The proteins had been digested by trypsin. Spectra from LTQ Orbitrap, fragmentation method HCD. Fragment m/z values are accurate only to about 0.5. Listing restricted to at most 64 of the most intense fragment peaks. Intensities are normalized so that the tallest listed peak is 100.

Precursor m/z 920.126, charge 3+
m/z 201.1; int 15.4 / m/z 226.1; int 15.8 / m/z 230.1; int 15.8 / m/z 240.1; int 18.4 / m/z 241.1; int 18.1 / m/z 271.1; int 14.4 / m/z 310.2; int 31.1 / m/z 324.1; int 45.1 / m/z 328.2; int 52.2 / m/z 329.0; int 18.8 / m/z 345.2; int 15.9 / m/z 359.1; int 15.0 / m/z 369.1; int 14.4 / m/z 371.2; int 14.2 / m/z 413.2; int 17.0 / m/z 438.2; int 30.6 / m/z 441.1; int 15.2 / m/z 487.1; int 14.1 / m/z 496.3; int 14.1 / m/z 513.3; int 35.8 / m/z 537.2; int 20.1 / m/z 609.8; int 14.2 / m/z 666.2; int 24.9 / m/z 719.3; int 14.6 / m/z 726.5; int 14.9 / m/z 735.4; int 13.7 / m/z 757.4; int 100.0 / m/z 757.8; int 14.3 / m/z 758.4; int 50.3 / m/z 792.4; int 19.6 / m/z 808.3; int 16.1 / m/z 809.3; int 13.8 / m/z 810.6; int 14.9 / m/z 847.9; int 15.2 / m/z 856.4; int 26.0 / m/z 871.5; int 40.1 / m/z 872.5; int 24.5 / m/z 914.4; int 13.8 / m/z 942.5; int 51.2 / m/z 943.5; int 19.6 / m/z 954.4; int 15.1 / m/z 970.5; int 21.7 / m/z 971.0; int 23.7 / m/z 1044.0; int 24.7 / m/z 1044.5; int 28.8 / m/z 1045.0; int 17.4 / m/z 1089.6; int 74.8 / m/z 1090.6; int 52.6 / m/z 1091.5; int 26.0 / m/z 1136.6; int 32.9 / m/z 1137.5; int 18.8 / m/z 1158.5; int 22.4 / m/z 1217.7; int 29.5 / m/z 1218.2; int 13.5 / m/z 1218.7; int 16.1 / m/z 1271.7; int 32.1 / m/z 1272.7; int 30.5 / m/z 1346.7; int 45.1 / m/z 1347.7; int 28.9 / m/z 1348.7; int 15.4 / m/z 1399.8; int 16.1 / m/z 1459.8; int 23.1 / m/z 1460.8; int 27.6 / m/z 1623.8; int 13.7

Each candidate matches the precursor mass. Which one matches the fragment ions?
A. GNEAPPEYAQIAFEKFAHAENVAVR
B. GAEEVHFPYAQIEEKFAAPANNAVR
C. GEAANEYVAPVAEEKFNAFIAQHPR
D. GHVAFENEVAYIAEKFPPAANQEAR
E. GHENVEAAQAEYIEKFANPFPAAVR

E = GHENVEAAQAEYIEKFANPFPAAVR. The b and y ion matches total 3 for A, 5 for B, 4 for C, 3 for D and 18 for E.

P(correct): 0.99
Peak assignments: y3 345.2, y5 513.3, y7 757.4, y8 871.5, y9 942.5, y10 1089.6, y11 1217.7, y12 1346.7, y13 1459.8, y22++ 1218.2, b3 324.1, b4 438.2, b5 537.2, b6 666.2, b7++ 369.1, b8 808.3, b11 1136.6, y3-NH3 328.2, y5-NH3 496.3, b7-H2O 719.3, precursor-H2O+++ 914.4, y8 iso1 872.5, y9 iso1 943.5, y10 iso1 1090.6, b11 iso1 1137.5, y12 iso1 1347.7